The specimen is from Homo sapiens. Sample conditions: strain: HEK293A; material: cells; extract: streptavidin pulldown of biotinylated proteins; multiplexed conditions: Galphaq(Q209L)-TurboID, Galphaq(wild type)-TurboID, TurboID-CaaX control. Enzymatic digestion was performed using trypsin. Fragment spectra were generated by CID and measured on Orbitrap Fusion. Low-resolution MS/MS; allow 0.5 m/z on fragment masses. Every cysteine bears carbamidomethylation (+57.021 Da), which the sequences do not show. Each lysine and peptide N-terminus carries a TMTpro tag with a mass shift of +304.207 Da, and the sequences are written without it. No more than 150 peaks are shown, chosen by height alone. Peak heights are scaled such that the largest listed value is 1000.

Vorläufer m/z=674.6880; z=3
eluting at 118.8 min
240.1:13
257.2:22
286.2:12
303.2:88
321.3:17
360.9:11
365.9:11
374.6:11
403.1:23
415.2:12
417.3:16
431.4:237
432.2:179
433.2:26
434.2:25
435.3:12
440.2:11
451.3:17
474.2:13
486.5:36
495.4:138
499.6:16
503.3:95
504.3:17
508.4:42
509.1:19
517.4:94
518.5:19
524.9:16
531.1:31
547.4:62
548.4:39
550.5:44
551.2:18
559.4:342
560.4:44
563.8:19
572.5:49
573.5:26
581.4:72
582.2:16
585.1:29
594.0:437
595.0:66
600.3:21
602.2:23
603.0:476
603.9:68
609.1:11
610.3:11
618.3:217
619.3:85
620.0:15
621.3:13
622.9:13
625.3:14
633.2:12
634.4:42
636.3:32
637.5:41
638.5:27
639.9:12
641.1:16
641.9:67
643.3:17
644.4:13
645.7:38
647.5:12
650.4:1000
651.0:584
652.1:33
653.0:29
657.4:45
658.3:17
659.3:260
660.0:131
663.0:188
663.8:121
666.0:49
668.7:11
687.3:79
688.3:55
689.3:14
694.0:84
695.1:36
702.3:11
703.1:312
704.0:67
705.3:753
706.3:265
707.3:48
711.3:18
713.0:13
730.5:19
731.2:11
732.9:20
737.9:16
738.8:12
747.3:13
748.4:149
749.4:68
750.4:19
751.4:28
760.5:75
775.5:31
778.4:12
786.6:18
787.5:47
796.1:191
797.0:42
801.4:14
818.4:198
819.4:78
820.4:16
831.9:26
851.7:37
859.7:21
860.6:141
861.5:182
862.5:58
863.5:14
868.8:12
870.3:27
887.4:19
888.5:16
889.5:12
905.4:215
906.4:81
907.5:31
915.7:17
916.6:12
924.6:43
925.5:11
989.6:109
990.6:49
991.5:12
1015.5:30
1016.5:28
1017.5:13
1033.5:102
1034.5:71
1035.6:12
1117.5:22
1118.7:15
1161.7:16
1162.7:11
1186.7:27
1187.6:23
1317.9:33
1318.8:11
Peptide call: Q[Deamidated]ISNLQQSISDAEQR [high]
Modifications: deamidation on Q1
Molecular formula: C77[13C]7H141N23[15N]2O32
Theoretical neutral mass: 2021.0350 Da
Error: +3.5 ppm
Intensity explained: 68%
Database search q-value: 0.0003
Source protein: Keratin, type II cytoskeletal 1 (KRT1, P04264)
Position in protein: 418-432
Taxon: Homo sapiens
Fragment matches: y2 (303.2); b5 2+ (431.4); y3 (432.2); y3 isotope (433.2); b6 2+ (495.4); y4 (503.3); y4 isotope (504.3); y9 2+ (517.4); b2 (547.4); b7 2+ (559.4); y10 2+ (581.4); b8-H2O 2+ (594.0); y5-H2O (600.3); b8 2+ (603.0); y5 (618.3); y5 isotope (619.3); b3 (634.4); b9-H2O 2+ (650.4); b9 2+ (659.3); y6-H2O (687.3); b10-H2O 2+ (694.0); b10 2+ (703.1); y6 (705.3); y6 isotope (706.3); b4 (748.4); b4 isotope (749.4); b11 2+ (760.5); b12 2+ (796.1); y7 (818.4); y7 isotope (819.4); b13 2+ (860.6); b5 (861.5); b5 isotope (862.5); y8 (905.4); y8 isotope (906.4); b14 2+ (924.6); b6 (989.6); b6 isotope (990.6); y9 (1033.5); y9 isotope (1034.5); b7 (1117.5); b7 isotope (1118.7); b8-H2O (1186.7)